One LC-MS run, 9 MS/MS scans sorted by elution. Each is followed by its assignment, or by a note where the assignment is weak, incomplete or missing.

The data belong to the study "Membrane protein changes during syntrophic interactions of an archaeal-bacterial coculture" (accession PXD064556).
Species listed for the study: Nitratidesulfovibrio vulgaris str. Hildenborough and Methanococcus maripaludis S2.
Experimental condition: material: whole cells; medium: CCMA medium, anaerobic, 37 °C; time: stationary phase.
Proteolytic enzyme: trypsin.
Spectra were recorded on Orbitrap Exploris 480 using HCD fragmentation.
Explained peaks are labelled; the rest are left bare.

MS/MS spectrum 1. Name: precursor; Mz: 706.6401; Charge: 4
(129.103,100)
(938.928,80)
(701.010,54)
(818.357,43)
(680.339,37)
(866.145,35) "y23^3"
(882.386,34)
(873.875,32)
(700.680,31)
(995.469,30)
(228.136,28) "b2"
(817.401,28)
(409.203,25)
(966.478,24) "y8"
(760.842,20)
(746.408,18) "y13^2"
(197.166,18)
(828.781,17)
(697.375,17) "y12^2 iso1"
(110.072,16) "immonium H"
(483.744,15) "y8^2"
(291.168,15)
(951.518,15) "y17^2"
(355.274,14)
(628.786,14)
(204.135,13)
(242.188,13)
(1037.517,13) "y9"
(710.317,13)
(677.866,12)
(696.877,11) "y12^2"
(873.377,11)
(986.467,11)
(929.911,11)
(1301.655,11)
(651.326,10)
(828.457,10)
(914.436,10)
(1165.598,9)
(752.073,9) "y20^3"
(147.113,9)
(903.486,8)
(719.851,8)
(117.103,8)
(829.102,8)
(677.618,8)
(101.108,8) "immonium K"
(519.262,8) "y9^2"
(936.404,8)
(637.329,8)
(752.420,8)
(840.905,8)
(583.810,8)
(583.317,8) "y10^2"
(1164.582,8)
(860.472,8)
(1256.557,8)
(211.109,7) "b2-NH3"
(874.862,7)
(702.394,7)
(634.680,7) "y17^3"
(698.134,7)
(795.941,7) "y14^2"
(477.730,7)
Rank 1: VQLTQHSKPDVVVNIKAPNEEHKGR (fairly confident, 90%)
Likely also present: KIIQDTYGGMGHHGGGAFSGK/3 at m/z 706.68, with y1 147.113 | y2 204.135 | b2 242.188 | y3 291.168 | b3 355.274 | y8 680.339 | y9 817.401 | b11 1164.582 | y14 1256.557

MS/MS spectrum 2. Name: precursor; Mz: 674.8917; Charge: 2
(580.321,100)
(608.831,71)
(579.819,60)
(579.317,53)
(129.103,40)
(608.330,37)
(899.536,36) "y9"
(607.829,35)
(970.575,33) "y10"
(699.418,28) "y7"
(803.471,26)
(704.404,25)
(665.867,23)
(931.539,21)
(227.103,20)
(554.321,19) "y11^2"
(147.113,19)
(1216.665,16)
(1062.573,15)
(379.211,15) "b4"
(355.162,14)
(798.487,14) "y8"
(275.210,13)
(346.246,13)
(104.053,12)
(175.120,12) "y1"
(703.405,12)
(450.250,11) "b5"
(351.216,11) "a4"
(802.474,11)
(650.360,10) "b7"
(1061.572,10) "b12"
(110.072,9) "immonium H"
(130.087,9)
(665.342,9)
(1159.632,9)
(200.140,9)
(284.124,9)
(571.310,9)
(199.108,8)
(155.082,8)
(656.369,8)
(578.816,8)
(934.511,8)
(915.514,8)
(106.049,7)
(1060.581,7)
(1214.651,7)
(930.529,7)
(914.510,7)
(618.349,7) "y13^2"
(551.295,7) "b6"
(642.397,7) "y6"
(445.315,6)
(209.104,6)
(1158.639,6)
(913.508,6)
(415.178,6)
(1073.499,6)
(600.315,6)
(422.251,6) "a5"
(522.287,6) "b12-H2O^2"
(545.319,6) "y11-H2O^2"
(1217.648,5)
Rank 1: IGAHATVGPGTVIR (confident, 99%)

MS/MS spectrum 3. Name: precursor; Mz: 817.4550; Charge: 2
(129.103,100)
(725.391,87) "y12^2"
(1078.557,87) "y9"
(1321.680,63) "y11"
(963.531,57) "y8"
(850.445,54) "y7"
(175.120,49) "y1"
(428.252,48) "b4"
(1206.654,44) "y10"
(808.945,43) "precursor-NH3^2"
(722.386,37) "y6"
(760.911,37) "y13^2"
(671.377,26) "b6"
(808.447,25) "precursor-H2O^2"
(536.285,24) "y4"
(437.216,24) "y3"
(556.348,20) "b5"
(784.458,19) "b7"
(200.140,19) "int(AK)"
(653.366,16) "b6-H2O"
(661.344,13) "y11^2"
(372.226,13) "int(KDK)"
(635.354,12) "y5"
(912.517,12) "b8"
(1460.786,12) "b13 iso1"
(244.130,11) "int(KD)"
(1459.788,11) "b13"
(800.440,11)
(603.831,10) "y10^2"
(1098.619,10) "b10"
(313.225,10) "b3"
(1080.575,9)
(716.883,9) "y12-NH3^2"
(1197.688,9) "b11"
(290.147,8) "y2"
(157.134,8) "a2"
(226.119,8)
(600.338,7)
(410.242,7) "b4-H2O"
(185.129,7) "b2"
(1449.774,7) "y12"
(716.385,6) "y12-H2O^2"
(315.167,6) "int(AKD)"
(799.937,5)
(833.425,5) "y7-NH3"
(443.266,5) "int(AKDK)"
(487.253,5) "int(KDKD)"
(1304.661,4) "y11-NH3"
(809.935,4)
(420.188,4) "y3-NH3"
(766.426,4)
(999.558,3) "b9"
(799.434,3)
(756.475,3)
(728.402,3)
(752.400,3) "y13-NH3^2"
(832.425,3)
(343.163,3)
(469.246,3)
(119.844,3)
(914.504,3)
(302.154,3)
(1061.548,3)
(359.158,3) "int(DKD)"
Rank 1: LAKDKDIQSVVFDR (confident, 99%)

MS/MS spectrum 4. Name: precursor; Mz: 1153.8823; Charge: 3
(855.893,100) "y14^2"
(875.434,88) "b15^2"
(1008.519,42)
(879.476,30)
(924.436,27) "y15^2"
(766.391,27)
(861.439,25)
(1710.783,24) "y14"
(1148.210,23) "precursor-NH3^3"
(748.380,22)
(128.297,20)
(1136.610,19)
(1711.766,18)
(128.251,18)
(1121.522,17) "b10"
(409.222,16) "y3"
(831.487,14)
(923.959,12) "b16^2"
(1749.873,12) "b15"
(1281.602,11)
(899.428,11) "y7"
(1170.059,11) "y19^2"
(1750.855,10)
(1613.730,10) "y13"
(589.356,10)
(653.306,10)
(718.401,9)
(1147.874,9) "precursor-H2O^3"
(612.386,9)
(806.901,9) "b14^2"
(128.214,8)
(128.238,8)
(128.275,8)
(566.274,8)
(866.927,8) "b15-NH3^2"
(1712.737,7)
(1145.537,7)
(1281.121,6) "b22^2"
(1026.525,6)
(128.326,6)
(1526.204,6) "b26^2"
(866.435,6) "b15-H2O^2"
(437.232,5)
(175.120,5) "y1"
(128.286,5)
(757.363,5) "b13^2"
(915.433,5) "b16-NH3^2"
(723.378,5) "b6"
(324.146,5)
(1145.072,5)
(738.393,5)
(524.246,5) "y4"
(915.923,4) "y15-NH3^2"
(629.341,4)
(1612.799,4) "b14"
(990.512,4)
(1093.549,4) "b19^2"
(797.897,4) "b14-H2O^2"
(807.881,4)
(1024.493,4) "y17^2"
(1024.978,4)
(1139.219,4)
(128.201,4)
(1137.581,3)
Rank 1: IMGHRQPGEDYKTVHPPLEEMDFVEDYAR (fairly confident, 90%)

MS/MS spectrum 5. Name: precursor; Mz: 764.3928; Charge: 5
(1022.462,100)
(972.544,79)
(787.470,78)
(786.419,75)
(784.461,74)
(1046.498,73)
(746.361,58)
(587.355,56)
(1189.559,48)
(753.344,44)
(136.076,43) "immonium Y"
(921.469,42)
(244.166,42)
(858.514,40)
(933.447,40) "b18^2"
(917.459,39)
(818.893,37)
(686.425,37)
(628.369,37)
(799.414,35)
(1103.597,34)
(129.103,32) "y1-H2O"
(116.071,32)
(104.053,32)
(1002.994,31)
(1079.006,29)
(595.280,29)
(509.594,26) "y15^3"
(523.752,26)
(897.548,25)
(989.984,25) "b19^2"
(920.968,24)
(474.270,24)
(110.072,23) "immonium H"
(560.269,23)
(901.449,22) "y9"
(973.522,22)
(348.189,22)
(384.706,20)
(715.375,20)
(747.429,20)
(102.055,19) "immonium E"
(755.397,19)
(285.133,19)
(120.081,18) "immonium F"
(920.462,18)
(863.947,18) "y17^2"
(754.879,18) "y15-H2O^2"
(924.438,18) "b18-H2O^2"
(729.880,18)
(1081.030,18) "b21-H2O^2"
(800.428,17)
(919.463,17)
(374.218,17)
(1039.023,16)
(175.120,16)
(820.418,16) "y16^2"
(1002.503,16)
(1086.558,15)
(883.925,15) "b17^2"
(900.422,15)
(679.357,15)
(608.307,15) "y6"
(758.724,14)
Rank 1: VSDAAKAEEDVYKTGDSVLISIPEQSIAGHVAFGEGK (tentative, 60%)

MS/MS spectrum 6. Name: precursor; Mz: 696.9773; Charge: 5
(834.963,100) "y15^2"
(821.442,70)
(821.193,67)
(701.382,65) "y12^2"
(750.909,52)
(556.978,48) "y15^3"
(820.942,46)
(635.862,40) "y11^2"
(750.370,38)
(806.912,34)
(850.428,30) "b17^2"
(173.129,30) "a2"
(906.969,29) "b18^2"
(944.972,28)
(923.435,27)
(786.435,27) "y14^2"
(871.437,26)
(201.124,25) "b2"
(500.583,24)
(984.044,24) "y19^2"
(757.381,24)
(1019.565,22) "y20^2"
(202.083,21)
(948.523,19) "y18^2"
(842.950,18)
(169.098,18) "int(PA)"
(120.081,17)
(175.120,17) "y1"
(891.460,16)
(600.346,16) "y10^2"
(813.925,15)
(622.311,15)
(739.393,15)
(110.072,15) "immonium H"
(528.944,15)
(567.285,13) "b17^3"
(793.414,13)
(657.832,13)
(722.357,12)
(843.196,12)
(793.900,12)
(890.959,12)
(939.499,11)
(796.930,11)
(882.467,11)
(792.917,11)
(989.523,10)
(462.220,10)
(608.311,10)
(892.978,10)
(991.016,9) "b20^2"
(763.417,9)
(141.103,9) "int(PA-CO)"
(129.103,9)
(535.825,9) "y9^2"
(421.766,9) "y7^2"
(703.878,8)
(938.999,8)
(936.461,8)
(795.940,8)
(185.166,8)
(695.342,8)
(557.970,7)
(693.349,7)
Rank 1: LSPAGHHHIQDLHAAGGIPAVMAELDRIGLIDR (fairly confident, 90%)

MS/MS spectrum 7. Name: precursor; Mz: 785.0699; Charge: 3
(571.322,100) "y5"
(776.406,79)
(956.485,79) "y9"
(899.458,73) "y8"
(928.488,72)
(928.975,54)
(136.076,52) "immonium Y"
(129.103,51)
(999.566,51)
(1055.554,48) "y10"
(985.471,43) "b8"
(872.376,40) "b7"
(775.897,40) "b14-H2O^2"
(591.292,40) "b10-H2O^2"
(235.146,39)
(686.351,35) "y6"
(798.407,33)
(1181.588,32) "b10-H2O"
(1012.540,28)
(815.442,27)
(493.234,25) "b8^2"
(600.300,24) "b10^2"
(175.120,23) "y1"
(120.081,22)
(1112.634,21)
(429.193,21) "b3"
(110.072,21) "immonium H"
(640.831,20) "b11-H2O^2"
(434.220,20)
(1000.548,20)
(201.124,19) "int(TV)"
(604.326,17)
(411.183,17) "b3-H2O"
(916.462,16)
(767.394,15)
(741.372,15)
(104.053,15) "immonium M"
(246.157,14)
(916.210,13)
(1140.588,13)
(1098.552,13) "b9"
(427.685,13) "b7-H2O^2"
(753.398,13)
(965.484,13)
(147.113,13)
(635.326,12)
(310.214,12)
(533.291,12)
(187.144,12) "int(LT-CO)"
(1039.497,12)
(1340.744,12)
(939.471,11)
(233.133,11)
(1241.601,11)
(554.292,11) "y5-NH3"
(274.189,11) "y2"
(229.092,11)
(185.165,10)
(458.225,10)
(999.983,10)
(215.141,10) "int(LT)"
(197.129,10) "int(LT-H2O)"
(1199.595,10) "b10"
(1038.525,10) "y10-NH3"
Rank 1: HYQPQSMLLTVVGNVDPAEVR (fairly confident, 90%)

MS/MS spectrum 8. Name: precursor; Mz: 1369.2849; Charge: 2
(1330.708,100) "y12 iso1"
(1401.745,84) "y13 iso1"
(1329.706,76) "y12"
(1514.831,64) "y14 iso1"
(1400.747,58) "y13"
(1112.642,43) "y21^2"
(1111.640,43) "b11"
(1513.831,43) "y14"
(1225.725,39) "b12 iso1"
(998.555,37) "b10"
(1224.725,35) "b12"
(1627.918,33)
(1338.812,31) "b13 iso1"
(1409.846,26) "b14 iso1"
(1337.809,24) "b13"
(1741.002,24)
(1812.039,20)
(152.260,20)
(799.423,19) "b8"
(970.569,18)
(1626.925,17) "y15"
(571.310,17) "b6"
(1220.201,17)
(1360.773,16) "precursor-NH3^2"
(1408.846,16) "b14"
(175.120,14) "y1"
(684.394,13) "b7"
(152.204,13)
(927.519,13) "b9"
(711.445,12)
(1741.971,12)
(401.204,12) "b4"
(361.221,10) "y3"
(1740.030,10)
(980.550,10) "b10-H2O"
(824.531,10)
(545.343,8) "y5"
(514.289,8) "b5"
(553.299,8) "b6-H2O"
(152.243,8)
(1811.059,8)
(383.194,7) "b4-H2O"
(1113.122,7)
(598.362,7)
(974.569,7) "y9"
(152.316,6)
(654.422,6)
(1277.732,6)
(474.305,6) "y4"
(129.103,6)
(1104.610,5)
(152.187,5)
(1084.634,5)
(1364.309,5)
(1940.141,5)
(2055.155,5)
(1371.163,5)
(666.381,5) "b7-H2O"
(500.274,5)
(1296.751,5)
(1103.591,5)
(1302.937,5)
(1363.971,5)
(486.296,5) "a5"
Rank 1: IADTLGLDKALIIAPEENTTLALSVR (confident, 99%)

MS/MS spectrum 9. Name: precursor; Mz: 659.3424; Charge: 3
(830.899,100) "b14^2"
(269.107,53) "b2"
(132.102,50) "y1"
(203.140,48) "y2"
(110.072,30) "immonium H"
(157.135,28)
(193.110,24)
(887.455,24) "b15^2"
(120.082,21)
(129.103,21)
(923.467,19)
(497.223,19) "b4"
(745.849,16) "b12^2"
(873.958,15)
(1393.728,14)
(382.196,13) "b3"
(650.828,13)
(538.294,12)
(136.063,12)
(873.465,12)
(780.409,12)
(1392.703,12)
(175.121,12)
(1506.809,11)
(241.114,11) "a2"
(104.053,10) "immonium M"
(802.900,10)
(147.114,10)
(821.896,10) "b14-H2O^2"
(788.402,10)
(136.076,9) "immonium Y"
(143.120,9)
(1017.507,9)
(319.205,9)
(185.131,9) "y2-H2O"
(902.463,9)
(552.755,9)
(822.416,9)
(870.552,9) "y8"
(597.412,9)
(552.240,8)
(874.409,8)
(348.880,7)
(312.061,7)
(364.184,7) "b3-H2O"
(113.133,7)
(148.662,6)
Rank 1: HMIDYVDTMLRDLGIAI (confident, 99%)